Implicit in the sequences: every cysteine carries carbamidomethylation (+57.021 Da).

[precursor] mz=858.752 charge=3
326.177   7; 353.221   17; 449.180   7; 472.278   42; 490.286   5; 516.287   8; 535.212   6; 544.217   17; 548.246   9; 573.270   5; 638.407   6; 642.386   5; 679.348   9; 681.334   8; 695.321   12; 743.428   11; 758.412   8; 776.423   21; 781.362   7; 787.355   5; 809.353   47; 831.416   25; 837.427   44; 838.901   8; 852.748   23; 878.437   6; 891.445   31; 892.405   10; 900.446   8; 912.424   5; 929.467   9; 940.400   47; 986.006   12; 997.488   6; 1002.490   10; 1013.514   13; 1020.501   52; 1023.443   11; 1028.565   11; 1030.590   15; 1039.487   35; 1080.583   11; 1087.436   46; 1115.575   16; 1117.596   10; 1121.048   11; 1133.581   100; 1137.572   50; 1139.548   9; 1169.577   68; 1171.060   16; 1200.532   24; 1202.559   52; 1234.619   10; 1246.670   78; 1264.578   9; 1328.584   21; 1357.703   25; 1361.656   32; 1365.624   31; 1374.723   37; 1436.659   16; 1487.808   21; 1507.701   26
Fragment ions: 776.42 [y(7)] | 891.45 [y(8)] | 1020.50 [y(9)] | 1133.58 [y(10)] | 1246.67 [y(11)] | 1374.72 [y(12)] | 1487.81 [y(13)] | 1121.05 [y(19)^2] | 1169.58 [y(20)^2] | 449.18 [b(4)] | 548.25 [b(5)] | 695.32 [b(6)] | 809.35 [b(7)] | 940.40 [b(8)] | 1087.44 [b(9)] | 544.22 [b(9)^2] | 1200.53 [b(10)] | 1328.58 [b(11)] | 1171.06 [b(20)^2] | 758.41 [y(7)-H2O] | 1002.49 [y(9)-H2O] | 1115.58 [y(10)-H2O] | 1357.70 [y(12)-NH3] | 679.35 [y(12)-NH3^2] | 1137.57 [y(20)-CH4SO^2] | 1023.44 [b(9)-CH4SO] | 535.21 [b(9)-H2O^2] | 1264.58 [b(11)-CH4SO] | 781.36 [a(7)] | 852.75 [parent-H2O^3] | 573.27 [int PDVFN]
Best candidate: (+27.99)-AHPDVFNMM(+15.99)LQILEDGRLTDSK (moderate, 75%); alternatively other (very weak, 25%)
Observed mass: 2573.234 Da

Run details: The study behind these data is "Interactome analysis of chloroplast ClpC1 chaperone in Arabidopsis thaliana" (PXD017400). organism=Arabidopsis thaliana. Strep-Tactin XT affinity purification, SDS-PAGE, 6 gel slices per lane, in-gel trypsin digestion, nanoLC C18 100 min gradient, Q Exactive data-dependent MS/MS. Recorded for this sample: material: rosette leaf, StrepTactin affinity eluate. Enzyme: trypsin. Instrument used: Q Exactive.